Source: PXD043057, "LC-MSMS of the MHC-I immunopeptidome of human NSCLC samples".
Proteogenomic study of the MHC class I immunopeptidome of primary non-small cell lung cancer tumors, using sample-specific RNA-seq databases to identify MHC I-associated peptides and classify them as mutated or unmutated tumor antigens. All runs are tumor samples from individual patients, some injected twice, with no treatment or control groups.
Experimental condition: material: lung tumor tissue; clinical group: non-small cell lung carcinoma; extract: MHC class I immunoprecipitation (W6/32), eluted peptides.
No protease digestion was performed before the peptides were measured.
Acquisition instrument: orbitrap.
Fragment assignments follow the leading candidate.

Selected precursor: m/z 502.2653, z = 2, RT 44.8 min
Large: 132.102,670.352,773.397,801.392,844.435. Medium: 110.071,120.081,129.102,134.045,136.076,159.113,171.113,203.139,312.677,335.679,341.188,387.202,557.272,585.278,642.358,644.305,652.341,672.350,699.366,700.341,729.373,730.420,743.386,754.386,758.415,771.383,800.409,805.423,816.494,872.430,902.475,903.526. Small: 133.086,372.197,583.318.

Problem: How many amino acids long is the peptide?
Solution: Residues: 9.

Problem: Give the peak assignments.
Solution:
132.102 → y1
203.139 → y2
805.423 → y7
902.475 → y8
583.318 → b5
670.352 → b6
335.679 → b6²⁺
801.392 → b7
872.430 → b8
652.341 → b6-H2O
171.113 → a2
642.358 → a6
773.397 → a7
844.435 → a8
700.341 → int(PIRDSM)

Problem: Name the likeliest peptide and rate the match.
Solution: TPIRDSMAL (confidence 99%)

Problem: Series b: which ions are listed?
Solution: b5, b6, b7 and b8.

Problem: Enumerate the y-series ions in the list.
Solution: y1, y2, y7 and y8.

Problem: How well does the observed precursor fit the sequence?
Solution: Error -0.8 ppm vs. calculated m/z 502.2657.